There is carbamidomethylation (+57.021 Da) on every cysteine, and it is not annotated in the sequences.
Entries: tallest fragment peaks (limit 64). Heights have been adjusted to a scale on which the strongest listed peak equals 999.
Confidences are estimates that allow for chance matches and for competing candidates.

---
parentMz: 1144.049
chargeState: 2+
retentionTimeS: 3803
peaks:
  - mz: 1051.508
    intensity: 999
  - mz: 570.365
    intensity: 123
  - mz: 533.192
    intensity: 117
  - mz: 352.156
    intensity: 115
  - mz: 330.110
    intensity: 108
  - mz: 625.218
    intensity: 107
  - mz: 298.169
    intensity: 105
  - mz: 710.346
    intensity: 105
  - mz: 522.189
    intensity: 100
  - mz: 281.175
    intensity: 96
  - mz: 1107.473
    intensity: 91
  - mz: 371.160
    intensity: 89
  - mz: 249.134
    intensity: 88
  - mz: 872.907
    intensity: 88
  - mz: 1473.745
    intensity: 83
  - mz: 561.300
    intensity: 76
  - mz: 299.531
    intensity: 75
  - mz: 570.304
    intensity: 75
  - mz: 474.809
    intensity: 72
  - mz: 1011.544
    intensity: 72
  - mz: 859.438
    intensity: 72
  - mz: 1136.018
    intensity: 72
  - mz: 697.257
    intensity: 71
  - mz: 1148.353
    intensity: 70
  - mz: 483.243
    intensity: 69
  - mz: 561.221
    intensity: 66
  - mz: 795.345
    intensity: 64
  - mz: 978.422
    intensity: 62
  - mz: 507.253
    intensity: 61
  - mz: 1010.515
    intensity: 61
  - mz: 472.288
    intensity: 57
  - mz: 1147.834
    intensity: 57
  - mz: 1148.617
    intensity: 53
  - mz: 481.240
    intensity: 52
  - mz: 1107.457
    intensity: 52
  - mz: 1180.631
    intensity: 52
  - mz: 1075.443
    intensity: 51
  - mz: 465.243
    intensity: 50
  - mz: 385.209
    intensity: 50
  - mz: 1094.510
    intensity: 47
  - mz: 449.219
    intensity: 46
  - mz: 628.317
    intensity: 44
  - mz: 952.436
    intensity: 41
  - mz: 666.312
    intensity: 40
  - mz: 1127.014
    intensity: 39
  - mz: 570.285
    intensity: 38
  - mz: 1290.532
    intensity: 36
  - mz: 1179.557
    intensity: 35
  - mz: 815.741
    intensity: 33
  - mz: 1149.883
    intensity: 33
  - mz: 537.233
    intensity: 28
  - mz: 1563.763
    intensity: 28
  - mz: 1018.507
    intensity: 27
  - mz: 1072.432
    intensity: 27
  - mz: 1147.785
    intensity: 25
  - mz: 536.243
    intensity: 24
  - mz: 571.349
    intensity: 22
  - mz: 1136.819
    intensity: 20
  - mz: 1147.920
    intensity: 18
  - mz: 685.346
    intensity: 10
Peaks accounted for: [(570.37, "y5"), (1010.52, "y8 +NYY"), (1180.63, "y10 +AV"), (1051.51, "y19^2"), (570.29, "b6"), (978.42, "b10"), (1107.47, "b11 +E"), (352.16, "b4-H2O"), (465.24, "b5-H2O"), (666.31, "b8-H2O"), (385.21, "PSIS internal")]
Peptide: GQPSISGGMYEAVNYYVLNPK
How sure: probable, 90%
Mods: none | Chemical formula: C103H155N25O32S | Monoisotopic mass: 2286.0991 Da | Explained intensity: 37% | Bond coverage: 6 of 20 | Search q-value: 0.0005 | Order taken from the database: G1-Q2, P3-S6, G7-Y10, A12-V13, N14-Y16, V17-K21

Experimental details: Sample details: organism: Macaca fascicularis; material: sperm. The digest was prepared with trypsin. MS instrument: timsTOF Pro.